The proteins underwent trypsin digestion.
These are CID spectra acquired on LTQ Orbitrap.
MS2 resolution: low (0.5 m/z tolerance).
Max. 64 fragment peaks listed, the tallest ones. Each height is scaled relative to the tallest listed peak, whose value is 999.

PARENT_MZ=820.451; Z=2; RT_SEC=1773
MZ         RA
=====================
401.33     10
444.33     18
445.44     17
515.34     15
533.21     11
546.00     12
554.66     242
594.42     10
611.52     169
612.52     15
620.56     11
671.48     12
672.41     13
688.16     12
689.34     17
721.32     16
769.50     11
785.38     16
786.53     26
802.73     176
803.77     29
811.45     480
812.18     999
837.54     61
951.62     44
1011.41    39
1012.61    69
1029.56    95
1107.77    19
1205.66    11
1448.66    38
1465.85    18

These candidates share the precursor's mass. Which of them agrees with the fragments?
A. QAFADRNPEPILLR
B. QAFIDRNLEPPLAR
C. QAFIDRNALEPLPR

Candidate A. Compare the matched b and y ions: 14 for A, 3 for B and 6 for C.

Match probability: 0.99
Peaks accounted for: b_5-18 515.34 | y_9^2+ 554.66 | y_5 611.52 | y_5 iso1 612.52 | b_6-17 672.41 | b_7-17 786.53 | precursor-18^2+ 811.45 | y_7 837.54 | y_8 951.62 | b_9-18 1011.41 | b_9-17 1012.61 | b_9 1029.56 | b_13 1465.85